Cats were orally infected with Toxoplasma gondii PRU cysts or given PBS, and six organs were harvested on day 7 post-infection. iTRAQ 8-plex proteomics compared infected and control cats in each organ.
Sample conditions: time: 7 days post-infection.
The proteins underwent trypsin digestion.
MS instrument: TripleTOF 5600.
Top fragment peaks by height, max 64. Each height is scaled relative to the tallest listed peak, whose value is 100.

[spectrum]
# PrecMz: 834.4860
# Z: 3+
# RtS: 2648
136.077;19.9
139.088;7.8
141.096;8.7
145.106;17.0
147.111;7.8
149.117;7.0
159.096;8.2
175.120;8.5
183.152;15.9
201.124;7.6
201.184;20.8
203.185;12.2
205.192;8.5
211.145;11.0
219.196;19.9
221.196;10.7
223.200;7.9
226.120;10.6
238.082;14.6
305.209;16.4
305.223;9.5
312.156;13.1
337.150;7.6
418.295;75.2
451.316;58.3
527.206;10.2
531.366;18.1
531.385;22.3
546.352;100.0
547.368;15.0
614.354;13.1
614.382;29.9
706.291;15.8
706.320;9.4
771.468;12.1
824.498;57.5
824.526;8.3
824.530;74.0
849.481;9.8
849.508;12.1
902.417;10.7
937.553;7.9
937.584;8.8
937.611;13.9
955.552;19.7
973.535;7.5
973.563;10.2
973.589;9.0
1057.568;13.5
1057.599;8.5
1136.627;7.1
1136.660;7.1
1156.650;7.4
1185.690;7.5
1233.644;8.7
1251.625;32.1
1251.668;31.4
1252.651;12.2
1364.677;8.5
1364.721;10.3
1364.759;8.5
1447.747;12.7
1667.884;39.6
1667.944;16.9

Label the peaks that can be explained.
y1 +K(itraq8) 451.316 | y2 +Y 614.382 | y4 +PI 824.526 | y5 +L 937.611 | b1 +(itraq8)-L 418.295 | b2 +Q 546.352 | b4 +PQ 771.468 | b6 +TT 973.563 | b7 +Y 1136.627 | b8 +D 1251.668 | b9 +I 1364.721 | b6-H2O 955.552 | b8-H2O 1233.644 | b10-H2O 1447.747 | immonium Y 136.077

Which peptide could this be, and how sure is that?
(itraq8)-LQPQTTYDITVLPIYK(itraq8)
Est. probability: 0.99
Not ruled out: none

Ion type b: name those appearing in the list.
b1, b2, b4, b6, b7, b8 and b9.

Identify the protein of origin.
Collagen type XII alpha 1 chain (COL12A1, A0ABI7XGY5), residues 1055 to 1070.

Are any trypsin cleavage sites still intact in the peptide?
No.

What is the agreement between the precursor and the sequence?
The theoretical m/z is 834.4874, which gives an error of -1.6 ppm.